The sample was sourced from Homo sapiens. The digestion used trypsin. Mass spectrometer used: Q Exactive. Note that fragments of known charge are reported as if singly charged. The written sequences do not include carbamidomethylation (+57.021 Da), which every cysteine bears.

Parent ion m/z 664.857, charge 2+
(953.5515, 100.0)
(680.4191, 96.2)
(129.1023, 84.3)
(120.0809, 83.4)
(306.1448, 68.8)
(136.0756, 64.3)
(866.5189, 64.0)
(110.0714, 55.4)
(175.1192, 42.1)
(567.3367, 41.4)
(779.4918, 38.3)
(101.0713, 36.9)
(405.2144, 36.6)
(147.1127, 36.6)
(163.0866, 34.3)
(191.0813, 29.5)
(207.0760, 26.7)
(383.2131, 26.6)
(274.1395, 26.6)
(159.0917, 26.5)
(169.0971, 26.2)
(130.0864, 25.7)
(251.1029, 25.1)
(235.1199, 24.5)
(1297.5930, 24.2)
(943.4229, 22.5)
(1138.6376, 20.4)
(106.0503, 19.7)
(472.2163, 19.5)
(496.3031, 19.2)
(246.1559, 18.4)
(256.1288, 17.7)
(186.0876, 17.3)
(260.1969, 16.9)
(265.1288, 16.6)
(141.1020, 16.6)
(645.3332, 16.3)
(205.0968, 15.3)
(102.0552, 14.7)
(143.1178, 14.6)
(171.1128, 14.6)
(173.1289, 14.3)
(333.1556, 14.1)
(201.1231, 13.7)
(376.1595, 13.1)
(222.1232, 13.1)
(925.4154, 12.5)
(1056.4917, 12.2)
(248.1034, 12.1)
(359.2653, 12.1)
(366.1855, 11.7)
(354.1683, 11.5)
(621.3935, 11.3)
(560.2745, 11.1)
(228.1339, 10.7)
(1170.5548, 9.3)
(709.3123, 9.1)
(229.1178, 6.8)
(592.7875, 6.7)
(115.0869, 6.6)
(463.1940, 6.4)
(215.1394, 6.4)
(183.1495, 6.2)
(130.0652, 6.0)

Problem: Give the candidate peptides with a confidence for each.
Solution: (+43.01)-FGQSSVLAIHAR
Match confidence: 90%

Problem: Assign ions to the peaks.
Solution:
101.0713  Q immonium
110.0714  H immonium
120.0809  F immonium
163.0866  a1
175.1192  y1
186.0876  int GQ
191.0813  b1
246.1559  y2
248.1034  b2
256.1288  int SSV-H2O
274.1395  int SSV
366.1855  y3-NH3
376.1595  b3
383.2131  y3
463.1940  b4
496.3031  y4
567.3367  y5
680.4191  y6
779.4918  y7
866.5189  y8
953.5515  y9
1138.6376  y11

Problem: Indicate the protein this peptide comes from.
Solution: Zinc finger protein 768 (ZNF768, Q9H5H4), residues 438 to 449.